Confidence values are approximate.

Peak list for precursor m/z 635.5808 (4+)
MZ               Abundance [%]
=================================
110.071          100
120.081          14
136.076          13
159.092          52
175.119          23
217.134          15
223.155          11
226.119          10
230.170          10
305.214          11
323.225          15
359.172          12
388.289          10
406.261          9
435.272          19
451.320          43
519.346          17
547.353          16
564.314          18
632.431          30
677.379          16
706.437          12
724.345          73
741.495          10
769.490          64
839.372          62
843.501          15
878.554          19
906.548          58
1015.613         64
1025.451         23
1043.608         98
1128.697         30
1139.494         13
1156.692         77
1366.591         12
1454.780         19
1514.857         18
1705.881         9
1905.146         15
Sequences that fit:
1. [TMTpro]-TIIHHHIPFNWDC[Carbamidomethyl]EFIR, probability 99%
PTMs: a TMTpro tag on the N-terminus and carbamidomethylation on C13
Monoisotopic mass: 2538.2915 Da
Error: +1.0 ppm
Observed mass: 2538.294 Da
Order not shown by the fragments: P8-F9, F15-I16
Peaks accounted for: Imm-H = 110.071, Imm-F = 120.081, Imm-W = 159.092, y1+ = 175.119, whole tag = 305.214, PFN internal = 359.172, b1+ = 406.261, y3+ = 435.272, b2+ = 519.346, y4+ = 564.314, b3+ = 632.431, y5+ = 724.345, a4+ = 741.495, b4+ = 769.490, y6+ = 839.372, a5+ = 878.554, b5+ = 906.548, a6+ = 1015.613, y7+ = 1025.451, b6+ = 1043.608, a7+ = 1128.697, y8+ = 1139.494, b7+ = 1156.692, y10-NH3+ = 1366.591, b10+ = 1514.857

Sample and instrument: The sample was sourced from Rattus norvegicus. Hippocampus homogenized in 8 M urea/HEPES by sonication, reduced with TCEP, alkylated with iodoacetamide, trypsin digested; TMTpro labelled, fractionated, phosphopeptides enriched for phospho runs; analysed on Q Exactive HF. The protease used was trypsin. The data come from Q Exactive HF.